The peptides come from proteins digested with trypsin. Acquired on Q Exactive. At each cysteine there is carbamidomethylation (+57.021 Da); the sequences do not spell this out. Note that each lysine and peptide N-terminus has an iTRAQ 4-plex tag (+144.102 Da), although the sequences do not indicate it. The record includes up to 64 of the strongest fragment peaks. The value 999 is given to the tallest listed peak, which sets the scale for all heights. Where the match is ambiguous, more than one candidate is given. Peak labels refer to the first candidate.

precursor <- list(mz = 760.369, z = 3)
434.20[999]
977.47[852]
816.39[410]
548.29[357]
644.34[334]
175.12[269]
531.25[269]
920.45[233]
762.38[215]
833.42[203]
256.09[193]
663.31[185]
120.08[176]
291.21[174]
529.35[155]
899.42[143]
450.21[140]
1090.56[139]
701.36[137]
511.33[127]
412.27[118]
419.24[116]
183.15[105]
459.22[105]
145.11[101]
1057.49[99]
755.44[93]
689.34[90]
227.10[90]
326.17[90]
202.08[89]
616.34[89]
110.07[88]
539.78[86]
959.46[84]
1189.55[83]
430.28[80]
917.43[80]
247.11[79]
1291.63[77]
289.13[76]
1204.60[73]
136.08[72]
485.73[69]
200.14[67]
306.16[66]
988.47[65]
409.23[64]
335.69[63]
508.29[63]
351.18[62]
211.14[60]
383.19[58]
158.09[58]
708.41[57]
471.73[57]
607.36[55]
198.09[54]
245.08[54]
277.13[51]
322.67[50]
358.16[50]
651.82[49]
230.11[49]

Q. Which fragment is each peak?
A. y1 = 175.12 | y2 = 306.16 | y3 = 419.24 | y4 = 548.29 | y5 = 663.31 | y6 = 762.38 | y7 = 833.42 | y8 = 920.45 | y9 = 977.47 | y10 = 1090.56 | y11 = 1204.60 | y12 = 1291.63 | b3 = 434.20 | b4 = 531.25 | b5 = 644.34 | b6 = 701.36 | b7 = 816.39 | b8 = 917.43 | b9 = 988.47 | b11 = 1189.55 | y1-NH3 = 158.09 | y2-NH3 = 289.13 | y9-H2O = 959.46 | b8-H2O = 899.42 | b10-H2O = 1057.49 | a5 = 616.34 | int. PL-CO = 183.15 | int. SN = 202.08 | int. PL = 211.14 | int. DE = 245.08 | int. DPL = 326.17 | int. DEL = 358.16 | int. DPLG = 383.19 | intact tag = 145.11

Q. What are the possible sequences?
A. SSDPLGDTASNLGSAVDELMR
Posterior probability: 99%

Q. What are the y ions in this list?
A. y1, y2, y3, y4, y5, y6, y7, y8, y9, y10, y11 and y12.

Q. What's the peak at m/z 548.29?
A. Ion y4 is the peak at m/z 548.29: the last 4 residues (ELMR), charge 1+.